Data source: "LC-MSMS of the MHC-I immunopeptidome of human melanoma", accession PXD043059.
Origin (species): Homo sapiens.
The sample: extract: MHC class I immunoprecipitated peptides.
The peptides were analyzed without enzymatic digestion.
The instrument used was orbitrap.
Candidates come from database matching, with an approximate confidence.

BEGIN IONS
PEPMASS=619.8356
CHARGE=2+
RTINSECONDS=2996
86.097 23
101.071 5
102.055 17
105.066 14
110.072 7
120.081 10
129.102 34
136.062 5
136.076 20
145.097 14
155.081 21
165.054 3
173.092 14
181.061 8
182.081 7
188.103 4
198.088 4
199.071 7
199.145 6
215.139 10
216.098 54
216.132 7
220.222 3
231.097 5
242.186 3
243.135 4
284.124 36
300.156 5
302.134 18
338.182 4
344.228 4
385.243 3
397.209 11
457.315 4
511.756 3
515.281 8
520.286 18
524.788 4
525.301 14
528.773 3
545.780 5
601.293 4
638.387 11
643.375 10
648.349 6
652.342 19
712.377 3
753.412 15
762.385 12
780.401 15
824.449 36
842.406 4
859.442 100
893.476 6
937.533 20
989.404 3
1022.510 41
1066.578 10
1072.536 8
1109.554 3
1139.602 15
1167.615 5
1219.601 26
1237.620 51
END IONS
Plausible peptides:
  ATEIADIKSKY (99%)
Formula: C55H91N13O19
Mass error: +1.0 ppm
Bond coverage: 9 of 10
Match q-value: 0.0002
Protein match: Early endosome antigen 1 (EEA1, Q15075)
Position in protein: 169-179
Precursor neutral mass: 1237.657 Da
Order not shown by the fragments: S9-K10
Fragment ions:
824.449  y7
284.124  b3-H2O
86.097  imm. L/I
155.081  b2-H2O
937.533  y8
136.076  imm. Y
520.286  b10-H2O++
302.134  b3
102.055  imm. E
753.412  y6
145.097  a2
173.092  b2
525.301  y4
638.387  y5
397.209  y3
1066.578  y9
182.081  y1
1167.615  y10
300.156  int. IAD
344.228  int. KSK
524.788  y9-H2O++
457.315  int. IKSK